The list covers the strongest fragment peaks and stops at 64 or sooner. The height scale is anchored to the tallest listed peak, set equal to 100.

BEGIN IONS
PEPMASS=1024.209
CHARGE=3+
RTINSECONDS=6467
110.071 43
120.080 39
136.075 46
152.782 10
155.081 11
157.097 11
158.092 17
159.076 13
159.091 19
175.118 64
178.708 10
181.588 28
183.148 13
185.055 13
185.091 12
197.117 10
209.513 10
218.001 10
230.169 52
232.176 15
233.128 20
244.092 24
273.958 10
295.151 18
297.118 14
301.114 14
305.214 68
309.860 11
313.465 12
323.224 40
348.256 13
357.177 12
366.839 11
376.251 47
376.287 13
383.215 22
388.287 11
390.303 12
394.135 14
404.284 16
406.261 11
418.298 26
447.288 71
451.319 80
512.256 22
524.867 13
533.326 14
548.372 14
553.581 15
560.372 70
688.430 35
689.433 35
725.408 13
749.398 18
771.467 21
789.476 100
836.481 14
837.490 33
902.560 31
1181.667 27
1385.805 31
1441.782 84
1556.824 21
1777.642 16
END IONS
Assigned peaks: 175.118 = y1+, 383.215 = y3+, 512.256 = y4+, 837.490 = y7+, 376.251 = b1+, 447.288 = b2+, 560.372 = b3+, 688.430 = b4+, 789.476 = b5+, 902.560 = b6+, 158.092 = y1-NH3+, 295.151 = y2-NH3+, 771.467 = b5-H2O+, 348.256 = a1+, 301.114 = internal DQG, 110.071 = H immonium, 136.075 = Y immonium, 305.214 = cleaved tag
Sequences that fit: {"[TMTpro]-AALQTIGEDQGQNPYTELLVLEAHR": "fairly confident"}
Modifications: a TMTpro tag on the N-terminus
Chemical formula: C128[13C]7H217N35[15N]2O44
Cleavages seen: 10 of 24
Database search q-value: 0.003
From protein: WD repeat-containing protein 41 (Wdr41, Q3UDP0)
Taxon: Mus musculus
Observed mass: 3069.605 Da
Order not fixed by the main ion series: G7-L18, L19-L21, A23-H24

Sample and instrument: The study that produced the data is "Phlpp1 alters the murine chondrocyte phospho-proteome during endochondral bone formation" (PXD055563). The specimen is from Mus musculus. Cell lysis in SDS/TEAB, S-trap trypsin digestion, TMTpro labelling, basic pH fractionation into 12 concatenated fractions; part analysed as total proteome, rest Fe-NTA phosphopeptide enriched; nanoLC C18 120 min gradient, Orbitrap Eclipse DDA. The sample: material: chondrocytes; extract: total protein (unenriched); fraction: 12. Proteolytic enzyme: trypsin.